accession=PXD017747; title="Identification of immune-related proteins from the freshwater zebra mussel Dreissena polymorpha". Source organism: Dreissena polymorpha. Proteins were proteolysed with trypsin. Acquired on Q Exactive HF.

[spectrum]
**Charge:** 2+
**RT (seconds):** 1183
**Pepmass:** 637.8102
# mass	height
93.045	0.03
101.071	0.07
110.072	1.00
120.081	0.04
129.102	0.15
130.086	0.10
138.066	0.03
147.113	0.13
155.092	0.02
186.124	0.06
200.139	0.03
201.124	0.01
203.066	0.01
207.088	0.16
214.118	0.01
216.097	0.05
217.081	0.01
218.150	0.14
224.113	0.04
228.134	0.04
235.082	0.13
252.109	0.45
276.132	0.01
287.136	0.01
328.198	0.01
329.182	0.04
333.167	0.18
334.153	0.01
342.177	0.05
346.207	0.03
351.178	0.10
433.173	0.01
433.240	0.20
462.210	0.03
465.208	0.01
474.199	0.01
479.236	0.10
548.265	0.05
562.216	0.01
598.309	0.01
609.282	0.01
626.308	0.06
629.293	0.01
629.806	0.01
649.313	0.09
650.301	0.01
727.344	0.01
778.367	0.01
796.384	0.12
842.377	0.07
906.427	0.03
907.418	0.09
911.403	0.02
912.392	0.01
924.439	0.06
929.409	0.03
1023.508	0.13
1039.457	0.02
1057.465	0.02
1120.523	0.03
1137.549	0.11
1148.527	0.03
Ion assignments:
147.11 → y1 +K
218.15 → y2 +A
346.21 → y3 +Q
433.24 → y4 +S
548.27 → y5 +D
649.31 → y6 +T
796.38 → y7 +F
924.44 → y8 +Q
1023.51 → y9 +V
1137.55 → y10 +N
252.11 → b2 +HN
351.18 → b3 +V
479.24 → b4 +Q
626.31 → b5 +F
727.34 → b6 +T
842.38 → b7 +D
929.41 → b8 +S
465.21 → b8^2+
1057.47 → b9 +Q
129.10 → y1-H2O
130.09 → y1-NH3
200.14 → y2-H2O
201.12 → y2-NH3
328.20 → y3-H2O
329.18 → y3-NH3
778.37 → y7-H2O
906.43 → y8-H2O
907.42 → y8-NH3
1120.52 → y10-NH3
235.08 → b2-NH3
333.17 → b3-H2O
334.15 → b3-NH3
462.21 → b4-NH3
609.28 → b5-NH3
911.40 → b8-H2O
912.39 → b8-NH3
1039.46 → b9-H2O
224.11 → a2
598.31 → a5
629.29 → precursor-NH3^2+
186.12 → internal NV-CO
203.07 → internal DS
214.12 → internal NV
216.10 → internal SQ
217.08 → internal TD
228.13 → internal VQ
276.13 → internal QF
287.14 → internal SQA
342.18 → internal NVQ
101.07 → Q immonium
110.07 → H immonium
120.08 → F immonium
Assignment: HNVQFTDSQAK (near certain, 99%)
Molecular formula: C54H83N17O19 | Theoretical neutral mass: 1273.6051 Da | Error: +0.6 ppm | Backbone bonds with an ion: 10 of 10 | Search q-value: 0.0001 | Species: Dreissena polymorpha | Precursor neutral mass: 1273.606 Da | Order not fixed by the main ion series: none